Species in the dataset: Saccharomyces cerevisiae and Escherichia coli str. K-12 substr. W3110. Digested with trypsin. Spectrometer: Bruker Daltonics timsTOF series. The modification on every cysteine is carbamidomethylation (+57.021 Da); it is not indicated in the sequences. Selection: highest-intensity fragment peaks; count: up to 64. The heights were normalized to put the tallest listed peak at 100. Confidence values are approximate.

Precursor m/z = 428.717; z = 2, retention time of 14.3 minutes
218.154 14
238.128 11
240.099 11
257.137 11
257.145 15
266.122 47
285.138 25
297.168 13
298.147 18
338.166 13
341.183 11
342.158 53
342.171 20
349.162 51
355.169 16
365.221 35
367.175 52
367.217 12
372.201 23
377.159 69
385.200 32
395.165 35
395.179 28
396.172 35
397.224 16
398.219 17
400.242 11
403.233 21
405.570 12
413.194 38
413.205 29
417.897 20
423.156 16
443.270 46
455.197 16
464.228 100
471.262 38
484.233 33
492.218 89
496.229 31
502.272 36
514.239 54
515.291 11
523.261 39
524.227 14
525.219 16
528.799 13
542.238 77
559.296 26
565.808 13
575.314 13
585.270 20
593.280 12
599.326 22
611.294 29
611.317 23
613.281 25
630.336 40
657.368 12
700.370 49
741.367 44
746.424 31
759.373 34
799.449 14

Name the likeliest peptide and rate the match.
PEAGHFAK
Confidence: 99%

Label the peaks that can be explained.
[(492.218, "b5"), (741.367, "y7-H2O"), (630.336, "y6"), (502.272, "y4"), (365.221, "y3"), (759.373, "y7"), (559.296, "y5"), (218.154, "y2")]